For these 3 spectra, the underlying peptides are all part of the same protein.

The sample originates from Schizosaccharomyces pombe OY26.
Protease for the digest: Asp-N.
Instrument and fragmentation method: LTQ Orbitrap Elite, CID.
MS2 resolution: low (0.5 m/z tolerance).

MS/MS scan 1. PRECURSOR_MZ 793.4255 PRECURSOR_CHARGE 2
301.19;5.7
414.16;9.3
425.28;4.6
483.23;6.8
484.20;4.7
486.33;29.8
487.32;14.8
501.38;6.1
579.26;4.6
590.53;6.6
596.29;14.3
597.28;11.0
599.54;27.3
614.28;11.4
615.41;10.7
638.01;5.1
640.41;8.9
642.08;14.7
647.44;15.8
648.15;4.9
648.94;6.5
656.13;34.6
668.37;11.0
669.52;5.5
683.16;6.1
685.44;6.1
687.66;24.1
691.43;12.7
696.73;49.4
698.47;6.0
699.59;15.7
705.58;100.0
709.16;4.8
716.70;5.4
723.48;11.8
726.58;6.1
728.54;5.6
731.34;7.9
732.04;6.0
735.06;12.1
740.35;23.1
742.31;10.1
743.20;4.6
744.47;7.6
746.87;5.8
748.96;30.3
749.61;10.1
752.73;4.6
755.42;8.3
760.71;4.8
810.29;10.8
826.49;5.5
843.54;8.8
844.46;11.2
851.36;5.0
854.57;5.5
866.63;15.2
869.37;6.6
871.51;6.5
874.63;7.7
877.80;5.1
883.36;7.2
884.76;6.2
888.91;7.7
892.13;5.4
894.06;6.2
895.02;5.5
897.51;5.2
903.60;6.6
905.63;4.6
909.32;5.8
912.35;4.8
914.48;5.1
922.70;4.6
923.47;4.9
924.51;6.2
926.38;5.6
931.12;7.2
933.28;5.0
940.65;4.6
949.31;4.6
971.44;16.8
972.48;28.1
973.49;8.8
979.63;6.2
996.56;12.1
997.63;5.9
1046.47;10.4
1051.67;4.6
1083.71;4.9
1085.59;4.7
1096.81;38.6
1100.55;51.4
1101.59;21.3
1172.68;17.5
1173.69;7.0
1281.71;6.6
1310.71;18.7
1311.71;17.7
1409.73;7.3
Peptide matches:
1. DANLSLKTQEPIVSA - 99%
Peak assignments: 486.33 [y5] | 844.46 [y8] | 972.48 [y9] | 1085.59 [y10] | 1172.68 [y11] | 301.19 [b3] | 414.16 [b4] | 614.28 [b6] | 742.31 [b7] | 843.54 [b8] | 971.44 [b9] | 1100.55 [b10] | 599.54 [b11++] | 1310.71 [b12] | 656.13 [b12++] | 1409.73 [b13] | 705.58 [b13++] | 748.96 [b14++] | 691.43 [y13-H2O++] | 483.23 [b5-H2O] | 596.29 [b6-H2O] | 743.20 [b7 isotope] | 973.49 [y9 isotope] | 1101.59 [b10 isotope] | 1173.69 [y11 isotope] | 1311.71 [b12 isotope]

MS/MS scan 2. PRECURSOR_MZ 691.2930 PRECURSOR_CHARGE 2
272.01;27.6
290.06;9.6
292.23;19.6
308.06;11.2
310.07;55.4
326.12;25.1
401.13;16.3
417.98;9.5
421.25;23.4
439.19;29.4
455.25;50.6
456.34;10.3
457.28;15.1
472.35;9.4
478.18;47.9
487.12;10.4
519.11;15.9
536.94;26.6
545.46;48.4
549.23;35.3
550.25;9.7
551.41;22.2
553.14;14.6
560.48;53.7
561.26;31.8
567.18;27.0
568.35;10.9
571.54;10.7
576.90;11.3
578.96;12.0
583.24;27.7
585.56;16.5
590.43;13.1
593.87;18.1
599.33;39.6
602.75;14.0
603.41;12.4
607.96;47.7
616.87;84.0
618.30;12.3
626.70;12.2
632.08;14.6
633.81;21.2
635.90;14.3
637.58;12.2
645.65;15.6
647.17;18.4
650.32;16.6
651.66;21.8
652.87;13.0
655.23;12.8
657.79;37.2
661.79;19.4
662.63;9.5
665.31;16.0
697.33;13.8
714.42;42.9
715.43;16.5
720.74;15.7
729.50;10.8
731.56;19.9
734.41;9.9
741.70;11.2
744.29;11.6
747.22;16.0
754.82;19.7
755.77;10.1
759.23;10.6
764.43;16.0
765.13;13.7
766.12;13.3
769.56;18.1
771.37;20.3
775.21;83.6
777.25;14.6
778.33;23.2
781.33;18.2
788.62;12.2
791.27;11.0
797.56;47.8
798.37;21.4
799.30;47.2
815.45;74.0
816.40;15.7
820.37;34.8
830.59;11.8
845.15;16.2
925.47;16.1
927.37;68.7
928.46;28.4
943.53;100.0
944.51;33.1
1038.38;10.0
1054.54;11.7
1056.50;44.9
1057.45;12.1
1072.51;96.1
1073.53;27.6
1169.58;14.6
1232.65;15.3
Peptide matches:
1. DPLEKMTQEC[Carbamidomethyl]M - 99%
Peak assignments: 310.07 [y2] | 439.19 [y3] | 567.18 [y4] | 799.30 [y6] | 927.37 [y7] | 1056.50 [y8] | 1169.58 [y9] | 633.81 [y10++] | 326.12 [b3] | 455.25 [b4] | 714.42 [b6] | 815.45 [b7] | 943.53 [b8] | 1072.51 [b9] | 1232.65 [b10] | 616.87 [b10++] | 781.33 [y6-H2O] | 697.33 [b6-NH3] | 925.47 [b8-H2O] | 1054.54 [b9-H2O] | 456.34 [b4 isotope] | 568.35 [y4 isotope] | 715.43 [b6 isotope] | 816.40 [b7 isotope] | 928.46 [y7 isotope] | 944.51 [b8 isotope] | 1057.45 [y8 isotope] | 1073.53 [b9 isotope]

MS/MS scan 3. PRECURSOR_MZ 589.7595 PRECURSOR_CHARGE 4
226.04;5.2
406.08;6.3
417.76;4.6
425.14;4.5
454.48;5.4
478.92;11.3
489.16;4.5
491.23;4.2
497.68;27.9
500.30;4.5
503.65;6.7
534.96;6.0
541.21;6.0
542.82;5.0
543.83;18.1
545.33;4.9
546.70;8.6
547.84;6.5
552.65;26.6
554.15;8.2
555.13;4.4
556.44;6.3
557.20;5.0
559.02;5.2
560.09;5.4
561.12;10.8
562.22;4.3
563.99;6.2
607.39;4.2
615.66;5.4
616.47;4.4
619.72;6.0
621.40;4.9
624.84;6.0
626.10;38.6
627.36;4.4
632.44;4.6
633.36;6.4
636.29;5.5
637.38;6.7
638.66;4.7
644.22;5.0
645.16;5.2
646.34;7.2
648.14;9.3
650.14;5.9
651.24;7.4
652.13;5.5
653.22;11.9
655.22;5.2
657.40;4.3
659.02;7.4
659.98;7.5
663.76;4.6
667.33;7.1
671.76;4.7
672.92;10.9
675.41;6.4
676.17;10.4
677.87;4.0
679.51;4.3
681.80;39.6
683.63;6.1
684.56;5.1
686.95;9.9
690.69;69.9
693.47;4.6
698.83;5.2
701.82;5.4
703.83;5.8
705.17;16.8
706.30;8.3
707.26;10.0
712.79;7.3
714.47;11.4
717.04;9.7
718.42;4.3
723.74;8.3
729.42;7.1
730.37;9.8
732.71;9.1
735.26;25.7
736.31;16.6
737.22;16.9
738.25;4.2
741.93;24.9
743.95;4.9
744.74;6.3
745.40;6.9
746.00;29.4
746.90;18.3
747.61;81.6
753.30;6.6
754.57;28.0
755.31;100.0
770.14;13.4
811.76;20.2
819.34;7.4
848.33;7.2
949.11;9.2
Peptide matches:
1. DKSEDC[Carbamidomethyl]IEEFFHLYHC[Carbamidomethyl]AR - 99%
Peak assignments: 819.34 [y6] | 478.92 [y7++] | 626.10 [y9++] | 690.69 [y10++] | 755.31 [y11++] | 811.76 [y12++] | 949.11 [y14++] | 676.17 [y15+++] | 705.17 [y16+++] | 747.61 [y17+++] | 735.26 [b6] | 848.33 [b7] | 554.15 [b9++] | 746.00 [y11-H2O++] | 707.26 [a6]

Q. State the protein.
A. Cytochrome b-c1 complex subunit 6 (qcr6, O42932).

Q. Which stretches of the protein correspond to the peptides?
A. DANLSLKTQEPIVSA (60-74), DPLEKMTQECM (148-158), DKSEDCIEEFFHLYHCAR (185-202).

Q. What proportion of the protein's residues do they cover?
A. The coverage comes to 44 of 214 residues, or 21%.